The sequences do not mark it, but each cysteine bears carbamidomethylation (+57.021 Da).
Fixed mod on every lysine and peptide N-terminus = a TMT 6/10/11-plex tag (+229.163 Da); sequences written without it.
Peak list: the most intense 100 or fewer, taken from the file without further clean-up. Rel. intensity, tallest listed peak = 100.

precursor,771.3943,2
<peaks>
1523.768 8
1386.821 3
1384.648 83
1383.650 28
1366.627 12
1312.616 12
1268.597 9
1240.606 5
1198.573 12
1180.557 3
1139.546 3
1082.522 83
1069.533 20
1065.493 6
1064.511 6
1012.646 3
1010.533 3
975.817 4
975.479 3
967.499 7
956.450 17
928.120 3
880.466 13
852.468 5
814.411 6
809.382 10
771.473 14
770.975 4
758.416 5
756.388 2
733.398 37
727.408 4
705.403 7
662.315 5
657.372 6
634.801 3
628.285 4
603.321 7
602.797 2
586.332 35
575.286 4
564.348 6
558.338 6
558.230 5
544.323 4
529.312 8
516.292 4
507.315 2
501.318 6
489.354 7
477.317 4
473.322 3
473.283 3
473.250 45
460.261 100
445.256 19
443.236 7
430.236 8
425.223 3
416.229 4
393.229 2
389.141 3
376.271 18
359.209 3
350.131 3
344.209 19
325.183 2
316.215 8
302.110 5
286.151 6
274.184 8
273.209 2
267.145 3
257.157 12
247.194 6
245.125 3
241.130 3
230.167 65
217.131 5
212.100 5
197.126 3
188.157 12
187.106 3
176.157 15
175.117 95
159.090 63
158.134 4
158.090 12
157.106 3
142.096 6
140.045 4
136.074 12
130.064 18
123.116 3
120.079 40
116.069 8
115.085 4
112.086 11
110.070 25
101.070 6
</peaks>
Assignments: 175.117 y1 +R | 274.184 y2 +V | 460.261 y3 +W | 575.286 y4 +D | 662.315 y5 +S | 809.382 y6 +F | 956.450 y7 +F | 1069.533 y8 +L | 1198.573 y9 +E | 344.209 b1 +N | 473.250 b2 +E | 586.332 b3 +L | 733.398 b4 +F | 880.466 b5 +F | 967.499 b6 +S | 1082.522 b7 +D | 1268.597 b8 +W | 157.106 y1-H2O | 158.090 y1-NH3 | 257.157 y2-NH3 | 443.236 y3-NH3 | 1180.557 y9-H2O | 1064.511 b7-H2O | 1065.493 b7-NH3 | 316.215 a1 | 445.256 a2 | 558.338 a3 | 705.403 a4 | 852.468 a5 | 1240.606 a8 | 286.151 internal WV | 302.110 internal DW | 350.131 internal FSD | 389.141 internal SDW | 112.086 imm(R-NH3) | 120.079 imm(F) | 159.090 imm(W) | 230.167 tag ion
Call: NELFFSDWVR
Confidence in the match: high
PTMs: only the fixed ones; Formula: C70[13C]4H105N16[15N]O19; Calculated monoisotopic mass: 1540.7877 Da; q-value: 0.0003; Source protein: EGF-like domain-containing protein (NEMVEDRAFT_v1g177505, A7RGB1); Organism: Nematostella vectensis; Order not fixed by the main ion series: none

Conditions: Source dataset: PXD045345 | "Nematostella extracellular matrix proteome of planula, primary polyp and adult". organism=Nematostella vectensis. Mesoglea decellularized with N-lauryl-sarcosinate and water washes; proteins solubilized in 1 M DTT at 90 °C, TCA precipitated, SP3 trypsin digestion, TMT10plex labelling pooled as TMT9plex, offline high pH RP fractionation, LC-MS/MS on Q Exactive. Sample details: material: decellularized mesoglea (extracellular matrix). Peptides were produced with trypsin as the protease. Which instrument? Q Exactive.